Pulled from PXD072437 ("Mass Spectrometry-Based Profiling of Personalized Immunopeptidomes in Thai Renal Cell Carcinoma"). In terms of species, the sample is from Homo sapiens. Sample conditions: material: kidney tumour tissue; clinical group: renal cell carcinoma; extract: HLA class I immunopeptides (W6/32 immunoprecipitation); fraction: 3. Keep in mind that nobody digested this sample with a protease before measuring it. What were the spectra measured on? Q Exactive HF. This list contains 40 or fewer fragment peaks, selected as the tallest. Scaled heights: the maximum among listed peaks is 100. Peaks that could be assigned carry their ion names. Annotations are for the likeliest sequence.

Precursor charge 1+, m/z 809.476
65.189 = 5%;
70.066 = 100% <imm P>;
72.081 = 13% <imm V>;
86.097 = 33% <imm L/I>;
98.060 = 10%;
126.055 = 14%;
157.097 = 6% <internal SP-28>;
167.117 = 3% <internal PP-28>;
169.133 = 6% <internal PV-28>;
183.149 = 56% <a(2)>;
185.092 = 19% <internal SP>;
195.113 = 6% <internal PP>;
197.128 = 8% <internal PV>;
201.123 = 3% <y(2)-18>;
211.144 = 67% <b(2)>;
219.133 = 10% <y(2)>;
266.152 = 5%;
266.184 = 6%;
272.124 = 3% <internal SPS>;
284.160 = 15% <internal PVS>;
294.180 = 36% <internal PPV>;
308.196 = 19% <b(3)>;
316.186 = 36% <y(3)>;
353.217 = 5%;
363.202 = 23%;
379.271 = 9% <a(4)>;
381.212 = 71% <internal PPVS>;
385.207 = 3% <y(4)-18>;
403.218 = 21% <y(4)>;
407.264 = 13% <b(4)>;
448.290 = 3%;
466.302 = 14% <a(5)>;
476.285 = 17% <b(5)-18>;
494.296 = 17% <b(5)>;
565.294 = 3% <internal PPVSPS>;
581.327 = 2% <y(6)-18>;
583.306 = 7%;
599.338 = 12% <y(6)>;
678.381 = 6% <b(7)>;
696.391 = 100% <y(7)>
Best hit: IPPVSPSI
Match probability: 0.99
Mods: none
Molecular formula: C38H64N8O11
Monoisotopic mass: 808.4695 Da
Bond coverage: 7 of 7
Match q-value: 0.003
From protein: Arrestin domain-containing protein 3 (ARRDC3, Q96B67)